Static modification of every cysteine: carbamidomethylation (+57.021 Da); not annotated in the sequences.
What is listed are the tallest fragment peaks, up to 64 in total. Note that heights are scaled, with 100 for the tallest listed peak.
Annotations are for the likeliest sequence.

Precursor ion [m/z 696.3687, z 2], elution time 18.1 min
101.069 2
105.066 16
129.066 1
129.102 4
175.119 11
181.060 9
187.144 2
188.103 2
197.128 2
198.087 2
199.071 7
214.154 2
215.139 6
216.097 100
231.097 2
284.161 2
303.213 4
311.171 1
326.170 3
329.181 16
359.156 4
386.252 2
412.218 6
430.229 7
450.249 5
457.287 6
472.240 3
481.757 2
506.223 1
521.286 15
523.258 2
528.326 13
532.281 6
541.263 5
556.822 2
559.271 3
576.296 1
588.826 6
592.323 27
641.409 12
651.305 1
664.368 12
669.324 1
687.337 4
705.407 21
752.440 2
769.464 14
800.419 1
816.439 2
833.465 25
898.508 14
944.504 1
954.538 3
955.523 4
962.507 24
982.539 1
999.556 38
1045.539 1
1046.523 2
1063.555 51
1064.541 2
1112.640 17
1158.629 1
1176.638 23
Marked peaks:
175.119  y1
303.213  y2
450.249  y3
521.286  y4
592.323  y5
705.407  y6
833.465  y7
962.507  y8
481.757  y8²⁺
1063.555  y9
532.281  y9²⁺
1176.638  y10
588.826  y10²⁺
216.097  b2
329.181  b3
430.229  b4
559.271  b5
800.419  b7
386.252  y3-CH4SO
457.287  y4-CH4SO
528.326  y5-CH4SO
641.409  y6-CH4SO
769.464  y7-CH4SO
816.439  y7-NH3
898.508  y8-CH4SO
944.504  y8-H2O
999.556  y9-CH4SO
1045.539  y9-H2O
1046.523  y9-NH3
1112.640  y10-CH4SO
1158.629  y10-H2O
556.822  y10-CH4SO²⁺
198.087  b2-H2O
199.071  b2-NH3
311.171  b3-H2O
412.218  b4-H2O
541.263  b5-H2O
669.324  b6-H2O
188.103  a2
664.368  parent-CH4SO²⁺
187.144  internal IT-CO
197.128  internal IT-H2O
215.139  internal IT
231.097  internal TE
359.156  internal TEQ
472.240  internal QITE
Sequence: SQITEQLAAM[+15.9949]KR, probability 0.99
PTMs: oxidation on M10
Molecular formula: C57H102N18O20S
Monoisotopic mass: 1390.7238 Da
Taxon: Sordaria macrospora
Precursor neutral mass: 1390.723 Da

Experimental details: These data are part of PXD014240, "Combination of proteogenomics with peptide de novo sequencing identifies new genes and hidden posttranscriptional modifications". Source species: Sordaria macrospora. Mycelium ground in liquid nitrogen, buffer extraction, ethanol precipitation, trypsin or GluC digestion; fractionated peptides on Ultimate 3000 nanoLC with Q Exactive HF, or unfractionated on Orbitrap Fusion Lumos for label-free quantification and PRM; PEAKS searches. Conditions of this sample: strain: R19027 (wild type); genotype: wild type; genome: PRJNA391581; material: mycelium; time: 7 days; medium: BMM liquid medium; method: trypsin digestion, pH 8. Enzymatic digestion was performed using trypsin.